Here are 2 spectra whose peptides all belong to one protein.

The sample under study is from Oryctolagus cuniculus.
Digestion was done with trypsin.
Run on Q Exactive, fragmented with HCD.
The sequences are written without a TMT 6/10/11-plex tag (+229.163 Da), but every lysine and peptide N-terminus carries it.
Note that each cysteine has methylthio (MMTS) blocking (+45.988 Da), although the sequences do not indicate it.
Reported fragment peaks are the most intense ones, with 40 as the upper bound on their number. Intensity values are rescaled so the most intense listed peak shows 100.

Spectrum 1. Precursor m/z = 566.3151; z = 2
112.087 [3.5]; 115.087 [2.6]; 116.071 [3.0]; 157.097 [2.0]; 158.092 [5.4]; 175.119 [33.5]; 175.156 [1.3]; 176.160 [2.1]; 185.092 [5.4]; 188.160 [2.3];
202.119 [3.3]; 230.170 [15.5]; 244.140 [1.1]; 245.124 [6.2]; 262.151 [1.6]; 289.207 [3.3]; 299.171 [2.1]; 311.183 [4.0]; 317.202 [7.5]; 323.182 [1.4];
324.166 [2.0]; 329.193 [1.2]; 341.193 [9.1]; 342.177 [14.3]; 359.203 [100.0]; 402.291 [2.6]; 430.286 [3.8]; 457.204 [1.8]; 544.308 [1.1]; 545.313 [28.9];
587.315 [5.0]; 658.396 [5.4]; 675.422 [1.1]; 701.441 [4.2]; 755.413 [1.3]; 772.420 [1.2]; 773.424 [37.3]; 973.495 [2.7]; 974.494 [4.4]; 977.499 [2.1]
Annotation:
- y1 +R, 175.119
- y2 +S, 262.151
- y3 +P, 359.203
- y5 +LD, 587.315
- b1 +S, 317.202
- b2 +L, 430.286
- b3 +D, 545.313
- b4 +L, 658.396
- b5 +D, 773.424
- y1-NH3, 158.092
- y2-H2O, 244.140
- y2-NH3, 245.124
- y3-H2O, 341.193
- y3-NH3, 342.177
- y4-NH3, 457.204
- b5-H2O, 755.413
- a1, 289.207
- a2, 402.291
- int PS-CO, 157.097
- int PS, 185.092
- R-NH3 immonium, 112.087
- whole tag, 230.170
Interpretation: SLDLDPSR (confident, 99%)

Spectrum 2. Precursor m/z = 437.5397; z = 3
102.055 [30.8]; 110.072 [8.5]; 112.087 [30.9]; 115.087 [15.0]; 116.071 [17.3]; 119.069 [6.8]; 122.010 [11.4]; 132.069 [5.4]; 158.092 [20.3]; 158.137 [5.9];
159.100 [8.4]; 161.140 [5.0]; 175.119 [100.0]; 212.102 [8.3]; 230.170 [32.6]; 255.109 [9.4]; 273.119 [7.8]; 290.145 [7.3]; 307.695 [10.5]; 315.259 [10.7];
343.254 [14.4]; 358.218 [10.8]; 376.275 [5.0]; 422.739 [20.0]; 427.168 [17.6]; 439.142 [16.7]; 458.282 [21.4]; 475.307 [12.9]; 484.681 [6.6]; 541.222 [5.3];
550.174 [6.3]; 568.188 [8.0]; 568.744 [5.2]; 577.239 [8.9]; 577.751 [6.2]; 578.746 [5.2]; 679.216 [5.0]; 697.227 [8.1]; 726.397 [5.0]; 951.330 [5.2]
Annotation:
- y1 +R, 175.119
- y2 +D, 290.145
- y3 +C, 439.142
- y4 +E, 568.188
- y5 +E, 697.227
- y6++ +R, 427.168
- y7++ +D, 484.681
- b1 +I, 343.254
- b2 +D, 458.282
- b3++ +R, 307.695
- b7++, 568.744
- y1-NH3, 158.092
- y2-NH3, 273.119
- y4-H2O, 550.174
- y5-H2O, 679.216
- y7-NH3, 951.330
- b4-NH3, 726.397
- a1, 315.259
- E immonium, 102.055
- R-NH3 immonium, 112.087
- whole tag, 230.170
Interpretation: IDREECDR (confident, 99%)

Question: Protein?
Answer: Acetyl-CoA acyltransferase 2 (ACAA2, A0A5F9C1N1).

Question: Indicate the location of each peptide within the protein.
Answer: IDREECDR (174-181), SLDLDPSR (333-340).

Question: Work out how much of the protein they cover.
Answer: 4% coverage, from 16 of 397 residues.